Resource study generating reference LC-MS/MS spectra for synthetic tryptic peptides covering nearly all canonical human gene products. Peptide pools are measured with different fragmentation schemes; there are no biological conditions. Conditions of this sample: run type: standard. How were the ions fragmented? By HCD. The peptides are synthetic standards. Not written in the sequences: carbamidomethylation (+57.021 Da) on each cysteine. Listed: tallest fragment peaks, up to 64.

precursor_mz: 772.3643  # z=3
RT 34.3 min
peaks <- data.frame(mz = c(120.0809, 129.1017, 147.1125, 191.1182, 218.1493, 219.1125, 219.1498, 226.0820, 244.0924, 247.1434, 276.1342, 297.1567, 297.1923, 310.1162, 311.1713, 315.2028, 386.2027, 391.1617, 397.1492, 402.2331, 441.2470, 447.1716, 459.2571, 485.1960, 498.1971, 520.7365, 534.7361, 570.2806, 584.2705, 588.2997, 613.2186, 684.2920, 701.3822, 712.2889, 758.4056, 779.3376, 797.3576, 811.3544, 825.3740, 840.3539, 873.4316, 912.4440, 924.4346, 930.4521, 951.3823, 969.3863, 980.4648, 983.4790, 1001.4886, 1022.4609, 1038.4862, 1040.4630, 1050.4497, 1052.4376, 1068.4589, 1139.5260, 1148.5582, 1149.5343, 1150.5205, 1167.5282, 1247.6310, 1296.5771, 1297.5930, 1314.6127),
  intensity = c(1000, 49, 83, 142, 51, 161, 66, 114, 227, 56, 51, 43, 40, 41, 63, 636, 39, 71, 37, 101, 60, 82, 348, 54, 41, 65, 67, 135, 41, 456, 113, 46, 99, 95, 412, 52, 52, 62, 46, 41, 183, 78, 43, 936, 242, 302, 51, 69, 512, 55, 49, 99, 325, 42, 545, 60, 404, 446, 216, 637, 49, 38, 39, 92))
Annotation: 147.1125 = y1 +K; 218.1493 = y2 +A; 315.2028 = y3 +P; 402.2331 = y4 +S; 459.2571 = y5 +G; 588.2997 = y6 +E; 701.3822 = y7 +I; 758.4056 = y8 +G; 873.4316 = y9 +D; 930.4521 = y10 +G; 1001.4886 = y11 +A; 1148.5582 = y12 +F; 1247.6310 = y13 +V; 244.0924 = b2 +EN; 969.3863 = b9; 485.1960 = b9++; 1068.4589 = b10 +V; 534.7361 = b10++; 1167.5282 = b11 +V; 584.2705 = b11++; 779.3376 = b15++; 129.1017 = y1-H2O; 297.1923 = y3-H2O; 441.2470 = y5-H2O; 570.2806 = y6-H2O; 912.4440 = y10-H2O; 983.4790 = y11-H2O; 226.0820 = b2-H2O; 951.3823 = b9-H2O; 1050.4497 = b10-H2O; 1296.5771 = b12-H2O; 1040.4630 = b21-H2O++; 1139.5260 = a11; 191.1182 = internal FA-CO; 219.1125 = internal FA; 219.1498 = internal VF-CO; 247.1434 = internal VF; 276.1342 = internal FAG; 310.1162 = internal HGD; 391.1617 = internal FAGD; 397.1492 = internal SHGD; 120.0809 = Imm-F
Likeliest peptide: ENIDTSHGDVVFAGDGIEGSPAK, probability 99%
PTMs: none | Formula: C98H151N27O38 | Calculated monoisotopic mass: 2314.0713 Da | Error: -0.1 ppm | Explained intensity: 83% | Order taken from the database: E1-N2, I3-D9